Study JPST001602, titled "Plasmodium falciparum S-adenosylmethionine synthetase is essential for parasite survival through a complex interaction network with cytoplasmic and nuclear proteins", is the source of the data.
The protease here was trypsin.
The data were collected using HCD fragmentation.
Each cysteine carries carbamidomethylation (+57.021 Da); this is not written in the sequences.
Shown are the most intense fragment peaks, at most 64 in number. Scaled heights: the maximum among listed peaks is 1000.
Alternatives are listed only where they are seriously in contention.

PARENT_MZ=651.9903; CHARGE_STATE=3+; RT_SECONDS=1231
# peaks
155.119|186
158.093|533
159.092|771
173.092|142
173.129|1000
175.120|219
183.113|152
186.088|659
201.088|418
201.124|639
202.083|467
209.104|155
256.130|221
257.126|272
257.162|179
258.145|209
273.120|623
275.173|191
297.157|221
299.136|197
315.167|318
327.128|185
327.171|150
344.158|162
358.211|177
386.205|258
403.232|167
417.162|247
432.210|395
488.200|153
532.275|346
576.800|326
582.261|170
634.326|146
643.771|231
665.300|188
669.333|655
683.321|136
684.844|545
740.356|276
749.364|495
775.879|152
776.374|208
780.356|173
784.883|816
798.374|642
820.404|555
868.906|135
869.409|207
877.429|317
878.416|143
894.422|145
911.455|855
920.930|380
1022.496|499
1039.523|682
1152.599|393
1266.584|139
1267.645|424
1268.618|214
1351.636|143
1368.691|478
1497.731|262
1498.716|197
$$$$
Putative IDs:
1. LSNAAETDIQLEHEQQK (0.99)
Modifications: none; Chemical formula: C81H132N24O32; Calculated mass: 1952.9439 Da; Intensity explained: 82%; Bonds covered: 15 of 16; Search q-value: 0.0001; Observed mass: 1952.949 Da
Peak labels:
y2: 275.173
y3: 403.232
y4: 532.275
y5: 669.333
y6: 798.374
y7: 911.455
y8: 1039.523
y9: 1152.599
y9(2+): 576.800
y10: 1267.645
y10(2+): 634.326
y11: 1368.691
y11(2+): 684.844
y12: 1497.731
y12(2+): 749.364
y13(2+): 784.883
y14(2+): 820.404
y15(2+): 877.429
y16(2+): 920.930
b2: 201.124
b3: 315.167
b4: 386.205
b14(2+): 776.374
y2-18: 257.162
y2-17: 258.145
y6-18: 780.356
y7-17: 894.422
y8-17: 1022.496
y11-17: 1351.636
y12-18(2+): 740.356
y13-18(2+): 775.879
y15-17(2+): 868.906
b2-18: 183.113
b3-18: 297.157
b12-17: 1268.618
a2: 173.129
a4: 358.211
internal-NA-28: 158.093
internal-AE-28: 173.092
internal-NA: 186.088
internal-AE: 201.088
internal-SN: 202.083
internal-QQ: 257.126
internal-SNA: 273.120
internal-SNAA: 344.158
internal-AETD: 417.162
y15-17(2+) iso1: 869.409